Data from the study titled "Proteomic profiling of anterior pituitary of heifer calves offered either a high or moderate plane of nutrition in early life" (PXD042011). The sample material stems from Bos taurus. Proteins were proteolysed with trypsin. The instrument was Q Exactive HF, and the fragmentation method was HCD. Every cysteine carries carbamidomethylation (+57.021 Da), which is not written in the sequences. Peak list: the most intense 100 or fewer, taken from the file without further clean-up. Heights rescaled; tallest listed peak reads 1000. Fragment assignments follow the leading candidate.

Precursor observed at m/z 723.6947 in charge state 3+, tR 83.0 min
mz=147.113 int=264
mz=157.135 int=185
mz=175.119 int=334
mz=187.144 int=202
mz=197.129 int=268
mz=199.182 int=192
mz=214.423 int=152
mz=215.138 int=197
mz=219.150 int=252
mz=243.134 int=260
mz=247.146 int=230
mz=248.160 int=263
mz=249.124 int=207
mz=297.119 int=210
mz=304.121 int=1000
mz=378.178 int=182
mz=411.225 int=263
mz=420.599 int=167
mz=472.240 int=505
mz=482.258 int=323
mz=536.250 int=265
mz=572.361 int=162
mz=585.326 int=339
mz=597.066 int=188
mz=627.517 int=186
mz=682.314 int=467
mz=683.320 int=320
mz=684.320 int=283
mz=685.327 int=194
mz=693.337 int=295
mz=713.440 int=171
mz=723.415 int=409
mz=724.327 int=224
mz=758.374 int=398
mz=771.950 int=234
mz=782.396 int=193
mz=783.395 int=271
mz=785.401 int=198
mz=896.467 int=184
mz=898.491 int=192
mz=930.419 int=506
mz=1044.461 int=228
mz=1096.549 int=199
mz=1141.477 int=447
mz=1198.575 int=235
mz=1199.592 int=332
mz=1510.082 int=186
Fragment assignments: y1 147.113, a2 187.144, b2-H2O 197.129, b2 215.138, y2 248.160, y3 411.225, b4 472.240, y4 482.258, b5 585.326, y6 758.374, b8 898.491, y8 930.419, y9 1044.461, y10-NH3 1141.477
Sequence: ITEQLIEAINNGDFEAYTK (confidence 99%)
Mods: none | Backbone bonds with an ion: 11 of 18 | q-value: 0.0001